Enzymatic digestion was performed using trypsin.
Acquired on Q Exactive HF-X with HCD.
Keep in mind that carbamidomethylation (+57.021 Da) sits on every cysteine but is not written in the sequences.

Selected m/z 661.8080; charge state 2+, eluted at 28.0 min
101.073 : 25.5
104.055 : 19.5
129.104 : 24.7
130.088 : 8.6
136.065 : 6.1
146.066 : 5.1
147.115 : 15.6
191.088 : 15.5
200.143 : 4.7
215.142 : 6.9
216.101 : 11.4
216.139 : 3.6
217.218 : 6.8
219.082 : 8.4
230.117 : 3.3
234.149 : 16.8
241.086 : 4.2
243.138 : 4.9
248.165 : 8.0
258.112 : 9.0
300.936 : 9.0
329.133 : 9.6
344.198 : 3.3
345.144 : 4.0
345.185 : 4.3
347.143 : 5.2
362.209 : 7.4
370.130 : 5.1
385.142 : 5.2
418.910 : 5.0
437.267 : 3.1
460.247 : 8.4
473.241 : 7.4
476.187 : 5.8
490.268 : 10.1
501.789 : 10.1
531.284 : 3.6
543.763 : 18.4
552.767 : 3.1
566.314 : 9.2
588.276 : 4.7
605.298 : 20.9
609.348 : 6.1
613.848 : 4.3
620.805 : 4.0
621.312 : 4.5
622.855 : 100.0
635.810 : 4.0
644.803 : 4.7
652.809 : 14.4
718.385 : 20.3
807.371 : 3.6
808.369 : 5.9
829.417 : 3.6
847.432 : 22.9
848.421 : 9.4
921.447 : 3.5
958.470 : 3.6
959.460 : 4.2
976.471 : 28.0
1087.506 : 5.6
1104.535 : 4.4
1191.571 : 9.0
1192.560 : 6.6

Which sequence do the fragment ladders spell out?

At charge 2+, a precursor m/z of 661.8080 gives a neutral mass of 1321.601 Da.

y series, read from the C-terminus, beginning at water plus a proton (19.018):
y1 147.115: +128.097 = K
y2 234.149: +87.034 = S
y3 362.209: +128.060 = Q
y4 490.268: +128.059 = Q
y5 605.298: +115.030 = D
y6 718.385: +113.087 = L/I
y7 847.432: +129.047 = E
y8 976.471: +129.039 = E
y9 1104.535: +128.064 = Q
y10 1191.571: +87.036 = S
How far from the last y ion to MH+? 131.04 = M

From the N-terminus, the b series, with one proton (1.007) as its origin:
b2 219.082: +218.075 = a mass that would fit A + M(+15.99), or M + S
b3 347.143: +128.061 = Q
b4 476.187: +129.044 = E

The matched sequence, MSQEELDQQSK, has a theoretical mass of 1321.582 Da. The steps do not tell L from I, so the letters chosen there are not shown by the ladders.

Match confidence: confident, 99%
Explained peaks:
101.073 Q immonium
104.055 M immonium
129.104 y1-H2O+
130.088 y1-NH3+
147.115 y1+
191.088 a2+
215.142 internal EL-CO
216.101 internal SQ
216.139 y2-H2O+
219.082 b2+
230.117 internal QE-CO
234.149 y2+
243.138 internal EL
258.112 internal QE
329.133 b3-H2O+
344.198 y3-H2O+
345.144 internal SQE
345.185 y3-NH3+
347.143 b3+
362.209 y3+
473.241 y4-NH3+
476.187 b4+
490.268 y4+
543.763 y9-H2O++
552.767 y9++
588.276 y5-NH3+
605.298 y5+
652.809 prec-H2O++
718.385 y6+
829.417 y7-H2O+
847.432 y7+
958.470 y8-H2O+
976.471 y8+
1087.506 y9-NH3+
1104.535 y9+
1191.571 y10+